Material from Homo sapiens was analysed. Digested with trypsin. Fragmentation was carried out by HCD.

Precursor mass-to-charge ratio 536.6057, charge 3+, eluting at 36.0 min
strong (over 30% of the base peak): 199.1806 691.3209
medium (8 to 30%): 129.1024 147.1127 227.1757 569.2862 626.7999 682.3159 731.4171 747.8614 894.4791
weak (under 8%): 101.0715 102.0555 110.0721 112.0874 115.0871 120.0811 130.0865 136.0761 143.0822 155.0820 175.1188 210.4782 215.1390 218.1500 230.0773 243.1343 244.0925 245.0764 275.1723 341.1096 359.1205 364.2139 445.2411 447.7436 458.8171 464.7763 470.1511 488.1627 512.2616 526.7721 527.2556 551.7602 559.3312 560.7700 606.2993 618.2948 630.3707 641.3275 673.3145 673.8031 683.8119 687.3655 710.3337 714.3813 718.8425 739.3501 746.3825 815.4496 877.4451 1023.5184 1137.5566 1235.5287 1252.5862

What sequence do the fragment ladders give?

Precursor (3+) at m/z 536.6057: neutral mass 1606.795 Da.

y series from the C-terminal end, starting value H2O + H+ (19.018):
y1 147.1127: +128.0949 = K
y2 218.1500: +71.0373 = A
y3 275.1723: +57.0223 = G
y5 559.3312: +284.1589 = a mass that would fit Q + R
y6 630.3707: +71.0395 = A
y7 731.4171: +101.0464 = T
y8 894.4791: +163.0620 = Y
y9 1023.5184: +129.0393 = E
y10 1137.5566: +114.0382 = N
y11 1252.5862: +115.0296 = D
Whole peptide (MH+) minus the last y ion: 355.22 = unidentified residues

Reading, N- to C-terminus: <gap 355.22>DNEYTA<gap 284.1589>GAK (unresolved stretches are given as masses).

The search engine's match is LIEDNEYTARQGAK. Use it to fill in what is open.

LIE accounts for the 355.22 gap (calc. 355.211).
RQ accounts for the 284.1589 gap (calc. 284.160).
The whole peptide comes to 1606.795 Da, against 1606.795 measured.

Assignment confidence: 99%
Fragment assignments:
| m/z | ion |
|---|---|
| 101.0715 | immonium Q |
| 102.0555 | immonium E |
| 112.0874 | immonium R-NH3 |
| 129.1024 | y1-H2O |
| 130.0865 | y1-NH3 |
| 136.0761 | immonium Y |
| 147.1127 | y1 |
| 199.1806 | a2 |
| 215.1390 | internal IE-CO |
| 218.1500 | y2 |
| 227.1757 | b2 |
| 230.0773 | internal DN |
| 243.1343 | internal IE |
| 244.0925 | internal NE |
| 245.0764 | internal ED |
| 275.1723 | y3 |
| 341.1096 | internal EDN-H2O |
| 359.1205 | internal EDN |
| 447.7436 | y8(2+) |
| 488.1627 | internal EDNE |
| 512.2616 | y9(2+) |
| 559.3312 | y5 |
| 560.7700 | y10-NH3(2+) |
| 569.2862 | y10(2+) |
| 626.7999 | y11(2+) |
| 630.3707 | y6 |
| 682.3159 | y12-H2O(2+) |
| 691.3209 | y12(2+) |
| 731.4171 | y7 |
| 739.3501 | y13-NH3(2+) |
| 747.8614 | y13(2+) |
| 877.4451 | y8-NH3 |
| 894.4791 | y8 |
| 1023.5184 | y9 |
| 1137.5566 | y10 |
| 1252.5862 | y11 |